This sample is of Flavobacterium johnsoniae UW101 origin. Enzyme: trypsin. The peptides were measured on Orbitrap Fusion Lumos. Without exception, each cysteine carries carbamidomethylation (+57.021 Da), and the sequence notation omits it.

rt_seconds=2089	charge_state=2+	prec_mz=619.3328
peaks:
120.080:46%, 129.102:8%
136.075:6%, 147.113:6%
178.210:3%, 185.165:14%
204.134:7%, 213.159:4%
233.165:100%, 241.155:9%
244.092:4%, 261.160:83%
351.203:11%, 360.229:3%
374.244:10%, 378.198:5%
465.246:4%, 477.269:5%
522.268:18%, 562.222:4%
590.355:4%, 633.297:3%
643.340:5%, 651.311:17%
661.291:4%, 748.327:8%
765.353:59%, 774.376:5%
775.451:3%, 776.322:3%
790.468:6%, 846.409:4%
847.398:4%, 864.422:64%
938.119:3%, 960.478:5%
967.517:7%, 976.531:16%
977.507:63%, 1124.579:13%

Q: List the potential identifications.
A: IFIVNEGNFGK, 99%

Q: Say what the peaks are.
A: 120.08 -> immonium F; 129.10 -> y1-H2O; 147.11 -> y1; 185.17 -> internal-IV-CO; 204.13 -> y2; 213.16 -> internal-IV; 233.17 -> a2; 244.09 -> internal-NE; 261.16 -> b2; 351.20 -> y3; 360.23 -> internal-FIV; 374.24 -> b3; 465.25 -> y4; 522.27 -> y5; 633.30 -> y6-H2O; 651.31 -> y6; 748.33 -> y7-NH3; 765.35 -> y7; 846.41 -> y8-H2O; 847.40 -> y8-NH3; 864.42 -> y8; 960.48 -> y9-NH3; 977.51 -> y9; 1124.58 -> y10